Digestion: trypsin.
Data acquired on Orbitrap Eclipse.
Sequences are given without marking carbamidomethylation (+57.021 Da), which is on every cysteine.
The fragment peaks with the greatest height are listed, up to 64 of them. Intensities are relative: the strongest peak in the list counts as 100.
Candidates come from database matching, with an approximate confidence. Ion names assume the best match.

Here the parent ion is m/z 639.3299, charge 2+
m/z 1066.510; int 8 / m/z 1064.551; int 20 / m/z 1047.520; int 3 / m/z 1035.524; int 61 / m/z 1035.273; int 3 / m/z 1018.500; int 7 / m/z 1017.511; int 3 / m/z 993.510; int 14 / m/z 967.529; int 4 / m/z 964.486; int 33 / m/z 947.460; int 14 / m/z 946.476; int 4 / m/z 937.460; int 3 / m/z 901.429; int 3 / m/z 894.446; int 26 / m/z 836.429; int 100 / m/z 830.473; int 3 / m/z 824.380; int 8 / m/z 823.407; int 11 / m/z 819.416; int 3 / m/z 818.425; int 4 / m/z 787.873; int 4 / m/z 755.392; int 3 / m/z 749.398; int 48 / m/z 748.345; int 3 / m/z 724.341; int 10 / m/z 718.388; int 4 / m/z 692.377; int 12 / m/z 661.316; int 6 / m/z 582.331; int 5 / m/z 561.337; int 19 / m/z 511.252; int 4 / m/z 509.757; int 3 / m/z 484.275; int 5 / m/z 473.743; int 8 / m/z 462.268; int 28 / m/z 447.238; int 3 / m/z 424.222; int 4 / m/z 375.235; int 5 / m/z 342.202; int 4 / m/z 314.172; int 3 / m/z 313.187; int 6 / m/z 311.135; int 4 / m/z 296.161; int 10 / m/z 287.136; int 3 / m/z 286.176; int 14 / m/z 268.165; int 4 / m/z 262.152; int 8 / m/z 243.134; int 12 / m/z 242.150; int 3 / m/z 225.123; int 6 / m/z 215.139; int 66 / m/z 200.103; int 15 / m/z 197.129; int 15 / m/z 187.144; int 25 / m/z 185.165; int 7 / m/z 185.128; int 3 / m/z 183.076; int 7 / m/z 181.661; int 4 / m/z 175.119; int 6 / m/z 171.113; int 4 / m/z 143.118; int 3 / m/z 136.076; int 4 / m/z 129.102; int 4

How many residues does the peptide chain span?
12 residues long.

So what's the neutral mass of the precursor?
Neutral mass: 1276.645 Da; formula: (m/z − 1.00728) × 2.

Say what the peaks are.
y1 175.119; int(IA) 185.128; int(AQ) 200.103; a2 215.139; b2-H2O 225.123; b2 243.134; y2 262.152; a3 286.176; int(AQS) 287.136; b3-H2O 296.161; int(IAQ) 313.187; b3 314.172; y3 375.235; b4-H2O 424.222; y4 462.268; y9-H2O²⁺ 473.743; y10-NH3²⁺ 509.757; b5-H2O 511.252; y5 561.337; y6 692.377; y7 749.398; y8-H2O 818.425; y8 836.429; y9-H2O 946.476; y9-NH3 947.460; y9 964.486; y10-H2O 1017.511; y10-NH3 1018.500; y10 1035.524

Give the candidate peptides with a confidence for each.
EIAQSGMVSLSR, probability 99%
Another precursor seems to contribute: TLAVAVYNHYK, charge 2, m/z 639.85; its peaks: y3 447.238; y5 724.341; y6 823.407; y7 894.446; y8 993.510; y9 1064.551